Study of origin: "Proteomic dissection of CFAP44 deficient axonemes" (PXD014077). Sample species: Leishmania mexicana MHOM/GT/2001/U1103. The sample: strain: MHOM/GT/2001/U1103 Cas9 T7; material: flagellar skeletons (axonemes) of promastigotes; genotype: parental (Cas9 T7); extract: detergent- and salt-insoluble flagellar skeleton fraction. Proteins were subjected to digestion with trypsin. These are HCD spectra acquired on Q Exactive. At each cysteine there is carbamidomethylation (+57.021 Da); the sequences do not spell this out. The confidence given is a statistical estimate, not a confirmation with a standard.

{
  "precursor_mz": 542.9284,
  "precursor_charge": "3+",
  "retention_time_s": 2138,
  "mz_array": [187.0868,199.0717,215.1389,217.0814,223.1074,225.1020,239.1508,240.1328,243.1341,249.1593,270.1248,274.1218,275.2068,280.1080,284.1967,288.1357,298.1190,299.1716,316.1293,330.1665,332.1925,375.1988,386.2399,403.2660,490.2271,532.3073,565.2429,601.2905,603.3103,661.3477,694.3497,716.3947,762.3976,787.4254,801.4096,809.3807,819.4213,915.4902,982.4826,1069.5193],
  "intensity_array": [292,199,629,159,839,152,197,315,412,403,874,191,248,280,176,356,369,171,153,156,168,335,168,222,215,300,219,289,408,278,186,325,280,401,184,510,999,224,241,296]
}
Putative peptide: EWLESYGTEEQKK (secure, 99%)
Theoretical neutral mass: 1625.7573 Da | Error: +3.7 ppm | Intensity explained: 33% | Bond coverage: 9 of 12 | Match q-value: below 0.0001 | From protein: DNA topoisomerase I (LMXM_33_3440, E9B5D3)
Peak identities: 275.21 y2; 288.14 a2; 298.12 b2-H2O; 316.13 b2; 330.17 int LES; 386.24 y3-NH3; 403.27 y3; 532.31 y4; 661.35 y5; 762.40 y6; 801.41 y7-H2O; 819.42 y7; 982.48 y8; 1069.52 y9